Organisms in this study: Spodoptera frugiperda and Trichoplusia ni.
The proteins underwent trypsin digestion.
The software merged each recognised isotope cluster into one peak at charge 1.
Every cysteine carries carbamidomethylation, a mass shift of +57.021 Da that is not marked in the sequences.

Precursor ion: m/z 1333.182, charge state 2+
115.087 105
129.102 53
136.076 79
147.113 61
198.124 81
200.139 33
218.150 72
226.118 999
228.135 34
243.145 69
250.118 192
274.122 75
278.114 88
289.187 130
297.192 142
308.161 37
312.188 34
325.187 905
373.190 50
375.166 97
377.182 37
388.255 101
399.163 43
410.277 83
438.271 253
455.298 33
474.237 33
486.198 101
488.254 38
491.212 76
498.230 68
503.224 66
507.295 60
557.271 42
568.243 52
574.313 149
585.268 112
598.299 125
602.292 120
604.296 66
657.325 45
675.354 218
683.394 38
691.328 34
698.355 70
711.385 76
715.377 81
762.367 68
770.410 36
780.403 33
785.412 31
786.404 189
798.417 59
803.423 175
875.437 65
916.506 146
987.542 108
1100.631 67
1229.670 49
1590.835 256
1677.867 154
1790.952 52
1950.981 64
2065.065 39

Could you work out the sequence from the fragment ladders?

The neutral mass is 2664.349 Da for the 2+ precursor at m/z 1333.182.

Take water plus a proton (19.018) as the start and read the y series from the C-terminus:
y1 147.113: +128.095 = K
y2 218.150: +71.037 = A
y3 289.187: +71.037 = A
y4 388.255: +99.068 = V
y6 574.313: +186.058 = a gap that fits A + D, or E + G (order open)
y8 803.423: +229.110 = a gap that fits Q + T (order open)
y9 916.506: +113.083 = L/I
y10 987.542: +71.036 = A
y11 1100.631: +113.089 = L/I
y12 1229.670: +129.039 = E
y(n) 1590.835: +361.165 = a stretch of undetermined residues
y(n) 1677.867: +87.032 = S
y(n) 1790.952: +113.085 = L/I
y(n) 1950.981: +160.029 = C(+57.02)
Remaining mass between the last y ion and MH+: 714.38 = a stretch of undetermined residues

b series, read from the N-terminus, beginning at a proton (1.007):
b2 278.114: +277.107 = a gap that fits N + Y (order open)
b3 375.166: +97.052 = P
b4 503.224: +128.058 = Q
b5 602.292: +99.068 = V
b6 715.377: +113.085 = L/I

Sequence with mass gaps: <277.107>PQVLCLS<361.165>ELAL<229.110><186.058>VAAK. L = Leu or Ile.

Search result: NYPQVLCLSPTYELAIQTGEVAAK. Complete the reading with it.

NY weighs 277.106, for the gap of 277.107.
PTY weighs 361.164, for the gap of 361.165.
QT weighs 229.106, for the gap of 229.110.
GE weighs 186.064, for the gap of 186.058.
Peptide mass: 2664.347 Da (calculated).

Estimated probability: 99%
Annotation: y1 147.113; y2 218.150; y3 289.187; y4 388.255; y6 574.313; y8 803.423; y9 916.506; y10 987.542; y11 1100.631; y12 1229.670; y15 1590.835; y16 1677.867; y17 1790.952; y18 1950.981; b2 278.114; b3 375.166; b4 503.224; b5 602.292; b6 715.377; y1-H2O 129.102; y2-H2O 200.139; y8-H2O 785.412; y8-NH3 786.404; b4-NH3 486.198; b5-NH3 585.268; b6-NH3 698.355; a2 250.118; int PQ-CO 198.124; int PQ 226.118; int QV 228.135; int LC 274.122; int PQV 325.187; int VLC 373.190; int PQVL 438.271; int LCLS 474.237; int PTYE 491.212; int PQVLC 598.299; int PTYEL 604.296; int PQVLCL 711.385; immonium Y 136.076